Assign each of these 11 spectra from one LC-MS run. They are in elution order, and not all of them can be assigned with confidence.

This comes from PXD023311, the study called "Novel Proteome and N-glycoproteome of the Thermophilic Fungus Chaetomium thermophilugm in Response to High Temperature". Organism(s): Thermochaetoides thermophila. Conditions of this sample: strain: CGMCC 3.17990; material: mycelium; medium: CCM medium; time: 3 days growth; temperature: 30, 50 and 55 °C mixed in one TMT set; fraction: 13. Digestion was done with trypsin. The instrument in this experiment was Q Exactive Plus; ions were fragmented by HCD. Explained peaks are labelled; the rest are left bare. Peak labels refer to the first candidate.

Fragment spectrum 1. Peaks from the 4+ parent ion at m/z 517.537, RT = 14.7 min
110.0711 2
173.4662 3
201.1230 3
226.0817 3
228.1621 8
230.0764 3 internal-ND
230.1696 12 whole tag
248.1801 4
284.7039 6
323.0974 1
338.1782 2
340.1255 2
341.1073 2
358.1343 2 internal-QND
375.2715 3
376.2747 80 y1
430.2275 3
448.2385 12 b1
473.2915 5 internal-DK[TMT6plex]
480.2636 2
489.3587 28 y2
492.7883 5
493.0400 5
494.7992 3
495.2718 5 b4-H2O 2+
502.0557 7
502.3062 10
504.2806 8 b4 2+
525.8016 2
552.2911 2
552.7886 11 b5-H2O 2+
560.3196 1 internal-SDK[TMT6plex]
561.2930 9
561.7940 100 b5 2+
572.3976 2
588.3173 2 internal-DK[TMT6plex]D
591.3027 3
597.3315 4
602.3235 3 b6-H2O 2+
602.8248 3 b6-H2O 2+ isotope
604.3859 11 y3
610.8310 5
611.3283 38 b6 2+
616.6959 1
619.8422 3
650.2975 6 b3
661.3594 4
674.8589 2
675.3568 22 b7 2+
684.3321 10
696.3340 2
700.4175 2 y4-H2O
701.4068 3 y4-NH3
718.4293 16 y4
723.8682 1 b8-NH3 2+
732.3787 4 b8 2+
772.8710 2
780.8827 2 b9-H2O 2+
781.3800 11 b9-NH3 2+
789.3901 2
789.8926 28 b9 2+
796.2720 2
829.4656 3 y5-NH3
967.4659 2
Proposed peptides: {"[TMT6plex]-W[Dioxidation]SDK[TMT6plex]DVQNDIK[TMT6plex]": "90%"}

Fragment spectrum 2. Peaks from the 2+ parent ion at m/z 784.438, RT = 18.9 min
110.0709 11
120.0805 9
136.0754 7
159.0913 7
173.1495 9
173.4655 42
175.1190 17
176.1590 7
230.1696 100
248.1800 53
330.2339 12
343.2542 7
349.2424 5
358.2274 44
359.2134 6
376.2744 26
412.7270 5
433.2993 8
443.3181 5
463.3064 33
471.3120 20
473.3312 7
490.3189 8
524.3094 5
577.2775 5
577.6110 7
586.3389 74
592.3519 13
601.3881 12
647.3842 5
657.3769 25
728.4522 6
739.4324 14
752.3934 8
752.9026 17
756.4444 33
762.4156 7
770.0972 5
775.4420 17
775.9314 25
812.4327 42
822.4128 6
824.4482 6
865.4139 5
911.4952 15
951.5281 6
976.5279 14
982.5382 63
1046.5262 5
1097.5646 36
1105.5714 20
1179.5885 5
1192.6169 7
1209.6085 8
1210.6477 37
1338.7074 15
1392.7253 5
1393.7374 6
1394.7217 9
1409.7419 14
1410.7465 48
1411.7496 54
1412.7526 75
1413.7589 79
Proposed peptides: unknown

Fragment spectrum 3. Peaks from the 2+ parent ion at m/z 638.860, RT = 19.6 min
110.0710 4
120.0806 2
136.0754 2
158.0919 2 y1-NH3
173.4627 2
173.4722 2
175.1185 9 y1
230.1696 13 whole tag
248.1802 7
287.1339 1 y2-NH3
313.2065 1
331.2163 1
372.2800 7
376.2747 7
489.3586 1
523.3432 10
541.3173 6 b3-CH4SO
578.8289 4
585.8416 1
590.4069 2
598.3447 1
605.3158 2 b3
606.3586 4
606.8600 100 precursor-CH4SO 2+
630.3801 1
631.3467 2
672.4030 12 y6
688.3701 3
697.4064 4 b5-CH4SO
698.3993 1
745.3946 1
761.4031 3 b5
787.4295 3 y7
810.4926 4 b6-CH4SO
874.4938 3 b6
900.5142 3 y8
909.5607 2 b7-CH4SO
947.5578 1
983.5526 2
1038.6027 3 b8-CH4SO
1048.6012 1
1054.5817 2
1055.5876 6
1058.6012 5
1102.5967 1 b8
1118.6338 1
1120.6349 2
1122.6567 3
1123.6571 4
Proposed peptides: {"[TMT6plex]-M[Oxidation]IN[Deamidated]GVLVER": "85%"}

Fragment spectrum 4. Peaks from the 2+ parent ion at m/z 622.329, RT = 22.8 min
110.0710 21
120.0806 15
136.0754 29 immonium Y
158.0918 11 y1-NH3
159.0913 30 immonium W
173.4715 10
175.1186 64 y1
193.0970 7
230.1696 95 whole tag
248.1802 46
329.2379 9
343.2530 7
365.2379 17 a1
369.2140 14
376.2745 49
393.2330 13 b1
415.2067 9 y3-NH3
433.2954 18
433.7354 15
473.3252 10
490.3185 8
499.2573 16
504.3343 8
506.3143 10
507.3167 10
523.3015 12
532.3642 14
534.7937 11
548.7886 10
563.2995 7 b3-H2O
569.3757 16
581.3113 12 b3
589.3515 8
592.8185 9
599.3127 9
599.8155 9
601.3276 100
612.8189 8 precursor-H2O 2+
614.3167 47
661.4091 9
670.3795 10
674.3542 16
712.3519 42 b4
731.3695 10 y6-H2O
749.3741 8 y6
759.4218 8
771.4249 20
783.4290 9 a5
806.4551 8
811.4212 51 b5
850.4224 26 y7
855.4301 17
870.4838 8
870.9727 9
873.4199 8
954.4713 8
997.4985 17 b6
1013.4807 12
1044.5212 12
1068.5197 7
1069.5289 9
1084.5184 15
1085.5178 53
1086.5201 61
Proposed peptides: {"[TMT6plex]-YTSMVWAR at M+1": "99%"}

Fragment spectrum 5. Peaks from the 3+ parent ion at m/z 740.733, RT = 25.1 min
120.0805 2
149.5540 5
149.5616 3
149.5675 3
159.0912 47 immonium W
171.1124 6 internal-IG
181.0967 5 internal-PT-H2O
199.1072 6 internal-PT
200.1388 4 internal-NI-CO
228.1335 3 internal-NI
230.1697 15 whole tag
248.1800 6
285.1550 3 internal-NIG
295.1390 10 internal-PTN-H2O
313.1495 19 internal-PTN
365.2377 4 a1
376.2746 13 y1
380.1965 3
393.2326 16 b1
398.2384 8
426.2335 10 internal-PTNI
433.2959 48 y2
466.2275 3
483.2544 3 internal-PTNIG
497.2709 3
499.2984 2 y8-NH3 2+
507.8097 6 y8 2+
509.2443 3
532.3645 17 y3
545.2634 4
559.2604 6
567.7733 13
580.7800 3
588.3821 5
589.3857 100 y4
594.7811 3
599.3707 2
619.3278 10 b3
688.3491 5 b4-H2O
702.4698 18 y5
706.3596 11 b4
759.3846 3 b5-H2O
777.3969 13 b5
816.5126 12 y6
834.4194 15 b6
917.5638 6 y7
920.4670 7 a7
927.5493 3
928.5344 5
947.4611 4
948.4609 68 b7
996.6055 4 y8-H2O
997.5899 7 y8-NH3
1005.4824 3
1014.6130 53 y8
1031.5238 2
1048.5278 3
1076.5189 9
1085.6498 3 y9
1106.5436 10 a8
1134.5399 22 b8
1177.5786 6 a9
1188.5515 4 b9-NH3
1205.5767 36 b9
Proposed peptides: {"[TMT6plex]-YPESAGNWAPTNIGVGK[TMT6plex] at M+1": "99%"}

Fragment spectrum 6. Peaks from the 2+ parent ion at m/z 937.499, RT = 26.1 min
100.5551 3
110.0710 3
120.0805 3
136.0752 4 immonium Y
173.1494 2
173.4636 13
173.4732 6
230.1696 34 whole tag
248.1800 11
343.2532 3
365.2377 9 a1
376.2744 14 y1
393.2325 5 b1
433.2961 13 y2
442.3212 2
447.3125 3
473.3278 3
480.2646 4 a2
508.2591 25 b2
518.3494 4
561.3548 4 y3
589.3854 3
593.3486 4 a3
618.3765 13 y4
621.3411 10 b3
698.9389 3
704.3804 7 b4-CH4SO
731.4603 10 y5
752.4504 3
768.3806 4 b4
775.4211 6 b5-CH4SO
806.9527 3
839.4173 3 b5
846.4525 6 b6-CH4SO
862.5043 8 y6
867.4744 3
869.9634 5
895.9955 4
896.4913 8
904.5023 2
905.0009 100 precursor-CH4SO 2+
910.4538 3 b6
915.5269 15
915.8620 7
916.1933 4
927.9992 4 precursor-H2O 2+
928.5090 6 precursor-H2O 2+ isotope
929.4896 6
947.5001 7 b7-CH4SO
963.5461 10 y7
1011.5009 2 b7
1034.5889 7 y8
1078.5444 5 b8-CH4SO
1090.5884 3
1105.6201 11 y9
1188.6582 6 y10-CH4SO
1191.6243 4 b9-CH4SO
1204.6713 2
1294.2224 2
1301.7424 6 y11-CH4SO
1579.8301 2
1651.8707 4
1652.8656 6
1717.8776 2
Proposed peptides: {"[TMT6plex]-YDLM[Oxidation]AATMLGQGK[TMT6plex] at M+1": "99%"}

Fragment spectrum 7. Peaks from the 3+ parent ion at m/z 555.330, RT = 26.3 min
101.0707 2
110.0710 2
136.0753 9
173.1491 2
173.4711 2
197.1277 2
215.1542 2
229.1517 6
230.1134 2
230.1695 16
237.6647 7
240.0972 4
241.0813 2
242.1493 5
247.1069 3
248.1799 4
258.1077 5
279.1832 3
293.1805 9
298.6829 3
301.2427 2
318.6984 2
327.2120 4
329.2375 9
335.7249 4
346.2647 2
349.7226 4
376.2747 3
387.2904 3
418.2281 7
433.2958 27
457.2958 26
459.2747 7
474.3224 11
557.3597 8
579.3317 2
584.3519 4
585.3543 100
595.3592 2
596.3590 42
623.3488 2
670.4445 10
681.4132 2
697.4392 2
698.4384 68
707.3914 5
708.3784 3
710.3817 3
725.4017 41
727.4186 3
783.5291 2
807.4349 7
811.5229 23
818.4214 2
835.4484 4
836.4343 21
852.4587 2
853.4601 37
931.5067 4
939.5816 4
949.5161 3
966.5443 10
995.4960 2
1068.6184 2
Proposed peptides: unassigned

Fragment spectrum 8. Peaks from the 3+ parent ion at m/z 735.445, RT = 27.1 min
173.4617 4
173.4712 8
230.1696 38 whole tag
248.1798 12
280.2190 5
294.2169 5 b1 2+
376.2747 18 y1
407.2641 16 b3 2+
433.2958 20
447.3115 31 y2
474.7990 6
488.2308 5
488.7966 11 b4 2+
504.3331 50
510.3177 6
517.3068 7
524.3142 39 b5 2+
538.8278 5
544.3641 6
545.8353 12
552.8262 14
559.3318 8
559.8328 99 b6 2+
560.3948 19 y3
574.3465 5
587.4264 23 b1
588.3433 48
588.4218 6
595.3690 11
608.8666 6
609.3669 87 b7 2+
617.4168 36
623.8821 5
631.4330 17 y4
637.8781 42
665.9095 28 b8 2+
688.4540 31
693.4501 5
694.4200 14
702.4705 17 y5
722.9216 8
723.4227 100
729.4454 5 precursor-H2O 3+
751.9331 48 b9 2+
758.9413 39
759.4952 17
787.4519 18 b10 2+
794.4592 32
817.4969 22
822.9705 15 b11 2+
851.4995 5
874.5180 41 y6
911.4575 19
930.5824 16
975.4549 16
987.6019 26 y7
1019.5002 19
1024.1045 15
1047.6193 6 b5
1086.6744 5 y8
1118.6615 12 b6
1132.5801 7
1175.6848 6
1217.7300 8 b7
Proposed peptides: {"[TMT6plex]-K[TMT6plex]PEYAAVLD[Carbamidomethyl]AAIAK[TMT6plex]": "65%"}

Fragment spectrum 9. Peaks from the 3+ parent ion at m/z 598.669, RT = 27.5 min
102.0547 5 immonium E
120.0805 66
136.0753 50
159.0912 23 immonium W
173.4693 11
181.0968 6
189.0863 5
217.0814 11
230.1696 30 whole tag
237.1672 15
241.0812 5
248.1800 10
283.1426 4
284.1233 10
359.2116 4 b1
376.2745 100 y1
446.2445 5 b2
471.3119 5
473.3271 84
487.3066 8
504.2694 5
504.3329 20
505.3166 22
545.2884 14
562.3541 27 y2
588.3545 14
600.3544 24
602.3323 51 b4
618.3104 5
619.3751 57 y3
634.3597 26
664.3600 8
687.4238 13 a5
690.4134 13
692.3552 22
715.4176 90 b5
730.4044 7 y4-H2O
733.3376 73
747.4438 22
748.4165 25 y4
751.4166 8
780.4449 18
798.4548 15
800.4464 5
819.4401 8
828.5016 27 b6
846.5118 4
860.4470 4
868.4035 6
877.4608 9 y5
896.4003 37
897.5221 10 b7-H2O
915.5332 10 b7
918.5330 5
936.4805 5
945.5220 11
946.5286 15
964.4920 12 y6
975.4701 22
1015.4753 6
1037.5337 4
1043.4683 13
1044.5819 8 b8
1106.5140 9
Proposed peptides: {"[TMT6plex]-ESVGLLSEEGWK[TMT6plex] at M+2": "99%"}

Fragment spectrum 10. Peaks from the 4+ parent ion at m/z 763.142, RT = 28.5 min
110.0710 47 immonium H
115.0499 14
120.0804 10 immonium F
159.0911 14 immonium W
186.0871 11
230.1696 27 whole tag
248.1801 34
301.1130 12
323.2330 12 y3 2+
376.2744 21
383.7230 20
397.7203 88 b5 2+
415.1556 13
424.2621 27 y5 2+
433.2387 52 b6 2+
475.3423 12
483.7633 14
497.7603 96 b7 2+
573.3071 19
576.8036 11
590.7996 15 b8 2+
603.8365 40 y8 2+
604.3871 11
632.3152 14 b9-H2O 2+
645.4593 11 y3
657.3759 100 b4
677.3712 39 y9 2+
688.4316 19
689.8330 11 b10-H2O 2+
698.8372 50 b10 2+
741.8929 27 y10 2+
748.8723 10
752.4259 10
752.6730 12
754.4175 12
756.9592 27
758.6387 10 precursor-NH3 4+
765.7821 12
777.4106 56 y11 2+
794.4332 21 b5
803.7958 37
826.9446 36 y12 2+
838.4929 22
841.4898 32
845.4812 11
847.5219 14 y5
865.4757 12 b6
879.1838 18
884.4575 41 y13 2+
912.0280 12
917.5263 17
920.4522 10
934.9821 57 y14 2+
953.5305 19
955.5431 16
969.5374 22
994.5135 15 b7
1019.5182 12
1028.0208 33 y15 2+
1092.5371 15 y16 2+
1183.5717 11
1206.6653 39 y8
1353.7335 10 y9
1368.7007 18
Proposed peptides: {"[TMT6plex]-VNVDHAEWTDVAEFPFDSDIK[TMT6plex]R at M+1": "99%"}

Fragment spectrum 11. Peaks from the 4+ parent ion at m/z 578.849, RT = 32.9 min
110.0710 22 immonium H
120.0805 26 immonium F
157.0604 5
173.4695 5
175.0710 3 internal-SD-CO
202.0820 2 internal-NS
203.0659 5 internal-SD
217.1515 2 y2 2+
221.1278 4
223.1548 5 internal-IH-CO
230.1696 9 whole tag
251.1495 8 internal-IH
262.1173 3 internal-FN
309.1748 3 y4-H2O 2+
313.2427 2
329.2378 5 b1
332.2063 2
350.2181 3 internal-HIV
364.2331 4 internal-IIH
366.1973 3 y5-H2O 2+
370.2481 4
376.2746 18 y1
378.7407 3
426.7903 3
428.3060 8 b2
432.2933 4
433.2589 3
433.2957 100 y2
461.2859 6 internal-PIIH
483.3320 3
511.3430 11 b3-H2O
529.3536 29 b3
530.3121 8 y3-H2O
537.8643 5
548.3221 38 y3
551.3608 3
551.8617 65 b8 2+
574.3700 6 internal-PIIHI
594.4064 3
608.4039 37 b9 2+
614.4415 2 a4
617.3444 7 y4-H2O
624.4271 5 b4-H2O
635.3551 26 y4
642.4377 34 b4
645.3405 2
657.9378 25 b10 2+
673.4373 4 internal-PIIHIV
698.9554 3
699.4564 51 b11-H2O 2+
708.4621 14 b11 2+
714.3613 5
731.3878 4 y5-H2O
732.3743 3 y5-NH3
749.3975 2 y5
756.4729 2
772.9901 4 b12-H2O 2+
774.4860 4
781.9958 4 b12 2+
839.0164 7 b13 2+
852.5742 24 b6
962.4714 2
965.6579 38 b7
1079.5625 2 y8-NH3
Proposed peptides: {"[TMT6plex]-VVTLPIIHIVTFNSDGK[TMT6plex] at M+1": "99%"}